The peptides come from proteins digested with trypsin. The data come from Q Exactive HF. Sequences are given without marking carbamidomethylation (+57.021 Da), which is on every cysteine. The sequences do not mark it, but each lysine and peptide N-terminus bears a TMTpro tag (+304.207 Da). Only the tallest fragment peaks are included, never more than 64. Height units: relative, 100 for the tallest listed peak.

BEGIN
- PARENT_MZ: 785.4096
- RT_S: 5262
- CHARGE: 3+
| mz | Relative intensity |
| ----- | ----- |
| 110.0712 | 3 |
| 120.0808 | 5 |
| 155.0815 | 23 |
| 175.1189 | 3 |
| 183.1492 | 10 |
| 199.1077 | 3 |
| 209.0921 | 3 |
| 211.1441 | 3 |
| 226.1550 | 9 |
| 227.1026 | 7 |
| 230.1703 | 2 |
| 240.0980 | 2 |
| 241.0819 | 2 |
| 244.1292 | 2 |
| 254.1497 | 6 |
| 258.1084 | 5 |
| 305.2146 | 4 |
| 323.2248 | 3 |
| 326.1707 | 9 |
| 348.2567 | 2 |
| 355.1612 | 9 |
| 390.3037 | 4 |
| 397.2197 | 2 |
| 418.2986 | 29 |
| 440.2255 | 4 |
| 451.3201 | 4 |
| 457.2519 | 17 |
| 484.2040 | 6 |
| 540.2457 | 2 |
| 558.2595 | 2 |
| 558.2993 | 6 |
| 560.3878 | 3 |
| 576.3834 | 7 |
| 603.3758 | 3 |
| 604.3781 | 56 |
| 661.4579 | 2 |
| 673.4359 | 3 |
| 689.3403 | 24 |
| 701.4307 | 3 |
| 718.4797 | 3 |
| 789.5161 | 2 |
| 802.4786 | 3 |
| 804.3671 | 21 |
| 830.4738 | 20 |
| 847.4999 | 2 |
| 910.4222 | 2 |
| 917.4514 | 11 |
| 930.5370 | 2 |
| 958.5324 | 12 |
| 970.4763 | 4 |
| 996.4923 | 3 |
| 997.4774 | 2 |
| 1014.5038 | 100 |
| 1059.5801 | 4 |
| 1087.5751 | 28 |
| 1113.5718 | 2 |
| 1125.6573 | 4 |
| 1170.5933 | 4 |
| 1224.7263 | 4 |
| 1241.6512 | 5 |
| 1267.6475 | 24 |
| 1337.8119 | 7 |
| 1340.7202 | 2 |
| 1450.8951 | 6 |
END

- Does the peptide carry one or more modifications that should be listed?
  No, none.

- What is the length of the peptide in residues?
  It has 19 residues.

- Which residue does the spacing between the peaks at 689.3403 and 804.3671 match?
  The two peaks differ by 115.0268; this matches aspartate (D), residue mass 115.0269.

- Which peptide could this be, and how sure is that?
  * LWPEQEPGVPLDMTPGAGR (prob. 0.99)

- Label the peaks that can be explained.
  1014.5038 (y10); 604.3781 (b2); 418.2986 (b1); 1087.5751 (b6); 1267.6475 (y13); 689.3403 (y7); 155.0815 (int PG); 804.3671 (y8); 830.4738 (b4); 457.2519 (y5); 958.5324 (b5); 917.4514 (y9); 183.1492 (int PL-CO); 355.1612 (int PEQ); 326.1707 (int PLD); 576.3834 (a2); 227.1026 (int PE); 254.1497 (int PGV); 558.2993 (y6); 484.2040 (int PEQE); 1241.6512 (b8); 258.1084 (int EQ); 1170.5933 (y12); 390.3037 (a1); 440.2255 (y5-NH3); 305.2146 (intact tag); 1059.5801 (a6); 209.0921 (int PE-H2O); 211.1441 (int PL); 175.1189 (y1); 996.4923 (y10-H2O); 673.4359 (a3); 199.1077 (int TP); 701.4307 (b3); 802.4786 (a4); 1340.7202 (b9); 1113.5718 (y11); 930.5370 (a5); 558.2595 (int PLDMT); 240.0980 (int EQ-H2O); 997.4774 (y10-NH3)

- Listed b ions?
  b1, b2, b3, b4, b5, b6, b8 and b9.

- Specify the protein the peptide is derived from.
  Kinase non-catalytic C-lobe domain-containing protein 1 (Kndc1, D4A8Q2), residues 373 to 391; the same sequence is also encoded elsewhere (other genes: 1).

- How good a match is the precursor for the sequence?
  The computed m/z is 785.4093; the error is therefore +0.4 ppm.

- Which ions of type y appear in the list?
  y1, y5, y6, y7, y8, y9, y10, y11, y12 and y13.